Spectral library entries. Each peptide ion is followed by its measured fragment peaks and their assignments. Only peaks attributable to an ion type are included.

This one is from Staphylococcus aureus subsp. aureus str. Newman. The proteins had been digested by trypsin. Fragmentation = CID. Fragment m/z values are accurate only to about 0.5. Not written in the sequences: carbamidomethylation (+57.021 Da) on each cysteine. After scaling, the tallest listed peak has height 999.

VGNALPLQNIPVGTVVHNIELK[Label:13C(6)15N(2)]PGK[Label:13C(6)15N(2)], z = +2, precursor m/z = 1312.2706
m/z 455.37 I 65 [b(5)]
m/z 665.49 I 38 [b(7)]
m/z 776.57 I 38 [b(8)-NH3]
m/z 800.57 I 56 [y(7)]
m/z 889.65 I 49 [b(9)-H2O]
m/z 890.61 I 52 [b(9)-NH3]
m/z 907.60 I 87 [b(9)]
m/z 914.55 I 36 [y(8)]
m/z 1003.65 I 53 [b(10)-NH3]
m/z 1004.65 I 39 [b(10)-NH3 isotope]
m/z 1020.71 I 220 [b(10)]
m/z 1021.68 I 57 [b(10) isotope]
m/z 1033.87 I 122 [b(20)++]
m/z 1051.84 I 64 [y(9)]
m/z 1085.12 I 395 [y(20)++]
m/z 1100.79 I 44 [b(11)-NH3]
m/z 1142.16 I 101 [y(21)++]
m/z 1150.80 I 111 [y(10)]
m/z 1151.96 I 35 [y(10) isotope]
m/z 1177.65 I 128 [y(22)++]
m/z 1407.95 I 96 [y(13)]
m/z 1409.02 I 53 [y(13) isotope]
m/z 1587.03 I 96 [y(15)-NH3]
m/z 1604.05 I 999 [y(15)]
m/z 1605.08 I 541 [y(15) isotope]
m/z 1709.90 I 82 [b(17)]
m/z 1717.27 I 77 [y(16)]
m/z 1718.18 I 59 [y(16) isotope]
m/z 1824.19 I 31 [b(18)]
m/z 1831.30 I 117 [y(17)]
m/z 1832.37 I 32 [y(17) isotope]
m/z 1937.23 I 37 [b(19)]
m/z 1938.30 I 37 [b(19) isotope]
m/z 1959.26 I 38 [y(18)]
Est. probability: 0.99

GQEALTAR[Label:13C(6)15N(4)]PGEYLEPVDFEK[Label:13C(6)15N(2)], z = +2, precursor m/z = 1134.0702
m/z 386.25 I 22 [b(4)]
m/z 431.25 I 129 [y(3)]
m/z 432.26 I 18 [y(3) isotope]
m/z 546.27 I 103 [y(4)]
m/z 547.36 I 27 [y(4) isotope]
m/z 724.39 I 50 [y(6)-H2O]
m/z 742.43 I 541 [y(6)]
m/z 743.39 I 135 [y(6) isotope]
m/z 837.50 I 250 [b(8)]
m/z 838.55 I 75 [b(8) isotope]
m/z 853.50 I 77 [y(7)-H2O]
m/z 854.56 I 25 [y(7)-H2O isotope]
m/z 871.58 I 85 [y(7)]
m/z 872.58 I 30 [y(7) isotope]
m/z 941.73 I 69 [y(16)++]
m/z 977.24 I 238 [y(17)++]
m/z 984.69 I 53 [y(8)]
m/z 1120.60 I 172 [b(11)]
m/z 1121.70 I 73 [b(11) isotope]
m/z 1125.23 I 20 [p-H2O++]
m/z 1147.69 I 61 [y(9)]
m/z 1148.74 I 46 [y(9) isotope]
m/z 1276.62 I 25 [y(10)]
m/z 1283.64 I 48 [b(12)]
m/z 1284.71 I 38 [b(12) isotope]
m/z 1396.76 I 219 [b(13)]
m/z 1397.79 I 143 [b(13) isotope]
m/z 1412.79 I 24 [y(12)-H2O]
m/z 1413.72 I 25 [y(12)-NH3]
m/z 1430.85 I 213 [y(12)]
m/z 1431.83 I 111 [y(12) isotope]
m/z 1507.90 I 32 [b(14)-H2O]
m/z 1508.87 I 40 [b(14)-NH3]
m/z 1525.83 I 999 [b(14)]
m/z 1526.85 I 667 [b(14) isotope]
m/z 1596.94 I 54 [y(13)]
m/z 1597.97 I 26 [y(13) isotope]
m/z 1693.95 I 33 [a(16)]
m/z 1722.06 I 124 [b(16)]
m/z 1723.09 I 100 [b(16) isotope]
m/z 1768.97 I 62 [y(15)]
m/z 1770.02 I 39 [y(15) isotope]
m/z 1836.99 I 282 [b(17)]
m/z 1838.02 I 207 [b(17) isotope]
m/z 1983.95 I 47 [b(18)]
m/z 1985.08 I 46 [b(18) isotope]
Est. probability: 0.99

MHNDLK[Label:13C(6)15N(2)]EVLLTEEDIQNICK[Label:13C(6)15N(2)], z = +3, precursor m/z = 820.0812
m/z 315.12 I 147 [y(2)]
m/z 428.23 I 88 [y(3)]
m/z 488.25 I 96 [b(8)++]
m/z 498.24 I 108 [b(4)]
m/z 542.31 I 358 [y(4)]
m/z 601.25 I 342 [b(10)++]
m/z 611.32 I 199 [b(5)]
m/z 629.29 I 88 [y(10)++]
m/z 651.82 I 196 [b(11)++]
m/z 670.43 I 315 [y(5)]
m/z 671.39 I 110 [y(5) isotope]
m/z 742.53 I 99 [y(12)++]
m/z 780.81 I 355 [b(13)++]
m/z 894.82 I 414 [b(15)++]
m/z 898.53 I 339 [y(7)]
m/z 899.52 I 80 [y(7) isotope]
m/z 959.21 I 844 [b(16)++]
m/z 981.31 I 84 [y(16)++]
m/z 1009.53 I 139 [y(8)-H2O]
m/z 1015.94 I 335 [b(17)++]
m/z 1027.55 I 468 [y(8)]
m/z 1028.59 I 127 [y(8) isotope]
m/z 1072.82 I 999 [b(18)++]
m/z 1088.67 I 224 [b(9)]
m/z 1095.78 I 357 [y(18)++]
m/z 1152.84 I 752 [b(19)++]
m/z 1156.45 I 261 [y(9)]
m/z 1201.72 I 160 [b(10)]
m/z 1202.77 I 90 [b(10) isotope]
m/z 1257.57 I 383 [y(10)]
m/z 1258.66 I 135 [y(10) isotope]
m/z 1370.75 I 82 [y(11)]
Est. probability: 0.99